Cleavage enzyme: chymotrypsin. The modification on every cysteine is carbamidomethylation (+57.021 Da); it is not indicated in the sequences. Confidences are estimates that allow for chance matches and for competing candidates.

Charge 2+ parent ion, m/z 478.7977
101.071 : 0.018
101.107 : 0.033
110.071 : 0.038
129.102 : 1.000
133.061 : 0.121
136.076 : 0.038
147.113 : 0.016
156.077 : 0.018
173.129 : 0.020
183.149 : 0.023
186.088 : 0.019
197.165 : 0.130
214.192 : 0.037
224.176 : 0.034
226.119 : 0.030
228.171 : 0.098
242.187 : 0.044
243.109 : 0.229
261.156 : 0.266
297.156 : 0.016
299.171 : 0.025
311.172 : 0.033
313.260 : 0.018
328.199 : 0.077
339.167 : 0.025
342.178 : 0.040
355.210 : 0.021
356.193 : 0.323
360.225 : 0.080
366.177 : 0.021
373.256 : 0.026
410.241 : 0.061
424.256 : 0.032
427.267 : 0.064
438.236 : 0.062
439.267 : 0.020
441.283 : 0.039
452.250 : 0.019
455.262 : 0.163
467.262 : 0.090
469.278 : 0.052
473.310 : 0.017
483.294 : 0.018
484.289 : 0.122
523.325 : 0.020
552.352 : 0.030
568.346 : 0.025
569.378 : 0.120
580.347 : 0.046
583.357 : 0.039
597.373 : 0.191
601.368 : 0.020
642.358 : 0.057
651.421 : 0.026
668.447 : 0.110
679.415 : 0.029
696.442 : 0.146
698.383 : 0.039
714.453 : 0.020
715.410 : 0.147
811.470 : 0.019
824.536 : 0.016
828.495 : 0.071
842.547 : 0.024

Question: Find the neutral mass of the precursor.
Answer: Evaluating 2 × (m/z − 1.00728) gives 955.581 Da.

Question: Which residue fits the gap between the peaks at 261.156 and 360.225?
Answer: With a residue mass of 99.068, valine (V) matches the gap of 99.069.

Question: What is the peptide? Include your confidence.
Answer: KIGGQIVKN (confident)

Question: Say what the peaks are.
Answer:
101.07  immonium Q
101.11  a1
133.06  y1
214.19  a2
224.18  b2-H2O
242.19  b2
243.11  internal GGQ
261.16  y2
299.17  internal GQI
356.19  internal IGGQ
360.23  y3
467.26  b5-NH3
473.31  y4
484.29  b5
569.38  a6
580.35  b6-NH3
597.37  b6
601.37  y5
668.45  a7
679.42  b7-NH3
696.44  b7
698.38  y7-NH3
715.41  y7
811.47  y8-NH3
824.54  b8
828.50  y8

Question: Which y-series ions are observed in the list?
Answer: y1, y2, y3, y4, y5, y7 and y8.